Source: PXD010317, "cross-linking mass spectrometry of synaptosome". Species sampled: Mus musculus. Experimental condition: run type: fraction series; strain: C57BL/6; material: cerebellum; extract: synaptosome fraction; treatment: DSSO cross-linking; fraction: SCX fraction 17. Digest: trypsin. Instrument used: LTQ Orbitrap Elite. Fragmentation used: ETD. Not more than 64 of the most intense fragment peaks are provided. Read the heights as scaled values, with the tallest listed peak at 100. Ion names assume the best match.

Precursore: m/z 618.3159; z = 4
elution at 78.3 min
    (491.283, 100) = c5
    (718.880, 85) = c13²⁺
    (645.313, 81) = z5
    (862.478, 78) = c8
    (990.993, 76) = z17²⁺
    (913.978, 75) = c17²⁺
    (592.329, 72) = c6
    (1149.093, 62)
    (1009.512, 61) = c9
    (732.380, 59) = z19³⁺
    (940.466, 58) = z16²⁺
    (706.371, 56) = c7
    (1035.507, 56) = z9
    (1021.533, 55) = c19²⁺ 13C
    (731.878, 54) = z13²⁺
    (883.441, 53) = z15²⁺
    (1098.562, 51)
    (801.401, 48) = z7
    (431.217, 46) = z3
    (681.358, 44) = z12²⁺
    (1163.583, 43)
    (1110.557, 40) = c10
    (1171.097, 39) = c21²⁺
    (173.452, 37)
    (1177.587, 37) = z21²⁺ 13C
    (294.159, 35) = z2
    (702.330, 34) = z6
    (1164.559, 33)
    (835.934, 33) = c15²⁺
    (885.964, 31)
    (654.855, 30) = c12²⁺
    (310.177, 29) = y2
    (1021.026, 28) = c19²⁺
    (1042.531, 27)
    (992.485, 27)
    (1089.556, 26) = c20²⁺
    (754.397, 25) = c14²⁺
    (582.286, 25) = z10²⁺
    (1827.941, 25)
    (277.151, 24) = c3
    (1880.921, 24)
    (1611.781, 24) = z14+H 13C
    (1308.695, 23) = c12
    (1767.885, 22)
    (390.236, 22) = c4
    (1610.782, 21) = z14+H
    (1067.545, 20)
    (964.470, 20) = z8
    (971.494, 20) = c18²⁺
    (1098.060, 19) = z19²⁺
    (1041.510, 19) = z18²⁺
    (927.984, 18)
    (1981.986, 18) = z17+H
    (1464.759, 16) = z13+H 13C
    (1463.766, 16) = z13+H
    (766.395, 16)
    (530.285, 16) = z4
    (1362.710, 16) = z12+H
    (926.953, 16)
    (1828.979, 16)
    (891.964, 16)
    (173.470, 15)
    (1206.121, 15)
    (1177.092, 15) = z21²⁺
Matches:
- TGTLTTNRM(+15.99)TVVQAYVGDVHYK 99%
Modifications: oxidation on M9
Chemical formula: C107H172N30O35S
Precursor mass error: +0.9 ppm
Intensity explained: 78%
Bonds covered: 19 of 21
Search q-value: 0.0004
Protein match: Plasma membrane calcium-transporting ATPase 2 (Atp2b2, Q9R0K7)
Neutral mass: 2469.234 Da
Residues whose order the peaks leave open: G2-T3